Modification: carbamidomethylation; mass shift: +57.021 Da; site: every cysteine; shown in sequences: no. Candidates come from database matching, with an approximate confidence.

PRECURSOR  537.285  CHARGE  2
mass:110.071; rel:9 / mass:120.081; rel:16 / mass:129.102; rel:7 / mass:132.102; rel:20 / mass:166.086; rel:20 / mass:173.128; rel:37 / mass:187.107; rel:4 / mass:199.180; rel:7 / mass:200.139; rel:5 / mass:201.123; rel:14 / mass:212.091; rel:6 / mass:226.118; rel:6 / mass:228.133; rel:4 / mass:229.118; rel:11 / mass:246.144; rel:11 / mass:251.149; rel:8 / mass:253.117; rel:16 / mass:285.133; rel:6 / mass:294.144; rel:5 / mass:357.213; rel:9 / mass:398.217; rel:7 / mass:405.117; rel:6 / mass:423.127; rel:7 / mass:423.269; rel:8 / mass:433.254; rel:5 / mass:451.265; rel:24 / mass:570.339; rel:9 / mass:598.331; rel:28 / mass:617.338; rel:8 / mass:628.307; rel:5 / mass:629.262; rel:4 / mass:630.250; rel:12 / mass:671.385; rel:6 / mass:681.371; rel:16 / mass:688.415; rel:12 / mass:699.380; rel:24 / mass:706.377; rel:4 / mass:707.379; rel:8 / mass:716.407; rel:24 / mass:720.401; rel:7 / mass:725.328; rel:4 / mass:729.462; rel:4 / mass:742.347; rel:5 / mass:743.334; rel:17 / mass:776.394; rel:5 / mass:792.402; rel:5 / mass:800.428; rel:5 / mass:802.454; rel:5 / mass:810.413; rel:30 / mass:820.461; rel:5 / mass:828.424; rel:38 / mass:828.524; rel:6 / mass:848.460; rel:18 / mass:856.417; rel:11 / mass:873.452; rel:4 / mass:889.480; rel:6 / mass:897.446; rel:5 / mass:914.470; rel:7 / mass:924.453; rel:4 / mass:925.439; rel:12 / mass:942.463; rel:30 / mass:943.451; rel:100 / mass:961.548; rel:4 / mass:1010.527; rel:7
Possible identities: {"SLLHFTENL": 0.99}
Modified residues: none
Matched intensity: 54%
Bond coverage: 6 of 8
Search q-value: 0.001
Measured neutral mass: 1072.555 Da
Fragment ions: imm. H = 110.071, imm. F = 120.081, y1 = 132.102, a2 = 173.128, b2 = 201.123, y2-H2O = 228.133, y2-NH3 = 229.118, y2 = 246.144, internal LH = 251.149, internal HF = 285.133, internal LHF = 398.217, a4 = 423.269, b4-H2O = 433.254, b4 = 451.265, a5 = 570.339, b5 = 598.331, a6 = 671.385, b6-H2O = 681.371, b6 = 699.380, y6-H2O = 742.347, y6-NH3 = 743.334, a7 = 800.428, b7-H2O = 810.413, b7 = 828.424, y7-NH3 = 856.417, y7 = 873.452, a8 = 914.470, b8-H2O = 924.453, b8-NH3 = 925.439, b8 = 942.463

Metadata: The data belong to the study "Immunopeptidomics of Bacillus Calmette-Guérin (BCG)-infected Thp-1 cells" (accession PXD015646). Conditions of this sample: organism: Homo sapiens infected with Mycobacterium bovis BCG; strain: THP-1; material: macrophage-like cells (PMA-differentiated); treatment: infection with BCG-GFP; extract: HLA class I-bound peptides (W6/32 immunoprecipitation); fraction: pooled odd HPLC fractions. Protease digestion: not performed. Recorded on Orbitrap Fusion Lumos.